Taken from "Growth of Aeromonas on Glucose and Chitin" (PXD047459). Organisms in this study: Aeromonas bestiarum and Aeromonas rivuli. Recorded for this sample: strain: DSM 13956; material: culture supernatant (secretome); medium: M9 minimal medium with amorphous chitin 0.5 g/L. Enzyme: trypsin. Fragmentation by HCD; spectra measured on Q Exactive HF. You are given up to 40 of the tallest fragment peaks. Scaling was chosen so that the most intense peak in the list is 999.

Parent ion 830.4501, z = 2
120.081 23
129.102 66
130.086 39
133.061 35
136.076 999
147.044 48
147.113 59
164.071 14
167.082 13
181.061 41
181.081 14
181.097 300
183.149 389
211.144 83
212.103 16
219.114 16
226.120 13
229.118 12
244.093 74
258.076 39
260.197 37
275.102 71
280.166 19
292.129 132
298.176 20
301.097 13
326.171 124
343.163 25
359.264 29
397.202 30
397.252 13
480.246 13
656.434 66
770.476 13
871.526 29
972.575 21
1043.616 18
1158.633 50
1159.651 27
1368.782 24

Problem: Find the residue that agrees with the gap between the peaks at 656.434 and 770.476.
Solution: A difference of 114.042 is observed; it matches asparagine (N), residue mass 114.043.

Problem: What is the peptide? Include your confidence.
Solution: YQPIDATTNPSLVLK - 99%

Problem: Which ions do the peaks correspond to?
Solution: 129.102 y(1)-H2O, 130.086 y(1)-NH3, 136.076 imm(Y), 147.113 y(1), 183.149 internal PI-CO, 211.144 internal PI, 212.103 internal NP, 226.120 internal QP, 229.118 internal ID, 260.197 y(2), 275.102 b(2)-NH3, 280.166 internal PSL-H2O, 292.129 b(2), 298.176 internal PSL, 326.171 internal PID, 359.264 y(3), 656.434 y(6), 770.476 y(7), 871.526 y(8), 972.575 y(9), 1043.616 y(10), 1158.633 y(11), 1368.782 y(13)

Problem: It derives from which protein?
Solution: Transaldolase (tal, A0A6S4TA27, Aeromonas caviae), residues 43 to 57 (other genes whose proteins hold it: 3).

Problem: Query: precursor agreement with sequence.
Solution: The error is -1.4 ppm, given a calculated m/z of 830.4512.

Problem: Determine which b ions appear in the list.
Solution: b2.

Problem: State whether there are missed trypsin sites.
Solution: No site was missed.